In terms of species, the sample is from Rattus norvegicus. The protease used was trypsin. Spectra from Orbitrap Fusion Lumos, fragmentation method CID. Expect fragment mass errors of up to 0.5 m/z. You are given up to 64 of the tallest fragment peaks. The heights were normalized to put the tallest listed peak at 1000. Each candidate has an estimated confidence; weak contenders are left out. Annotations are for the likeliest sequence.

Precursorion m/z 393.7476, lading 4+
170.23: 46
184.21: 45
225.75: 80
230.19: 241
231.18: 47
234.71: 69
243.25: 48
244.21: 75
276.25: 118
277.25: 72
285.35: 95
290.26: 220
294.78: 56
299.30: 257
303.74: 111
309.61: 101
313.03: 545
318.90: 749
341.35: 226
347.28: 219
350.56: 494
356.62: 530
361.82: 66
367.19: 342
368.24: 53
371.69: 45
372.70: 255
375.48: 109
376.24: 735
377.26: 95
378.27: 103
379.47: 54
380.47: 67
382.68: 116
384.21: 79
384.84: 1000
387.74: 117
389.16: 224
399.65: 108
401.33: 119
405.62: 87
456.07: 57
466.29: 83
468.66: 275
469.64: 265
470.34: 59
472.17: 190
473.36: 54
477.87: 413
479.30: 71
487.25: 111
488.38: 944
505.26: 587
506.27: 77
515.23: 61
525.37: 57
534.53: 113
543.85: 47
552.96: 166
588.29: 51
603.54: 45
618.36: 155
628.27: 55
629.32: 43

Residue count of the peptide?
It has 7 residues.

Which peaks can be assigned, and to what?
376.24 y1, 505.26 y2, 618.36 y3, 488.38 y4 2+, 552.96 y5 2+, 603.54 y6 2+, 367.19 b1, 299.30 b3 2+, 477.87 b4 2+, 318.90 b4 3+, 534.53 b5 2+, 356.62 b5 3+, 487.25 y2-H2O, 368.24 b1 isotope, 377.26 y1 isotope, 506.27 y2 isotope

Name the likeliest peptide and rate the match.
{"(+229.16)-HTEK(+229.16)LEK(+229.16)": "near certain, 99%"}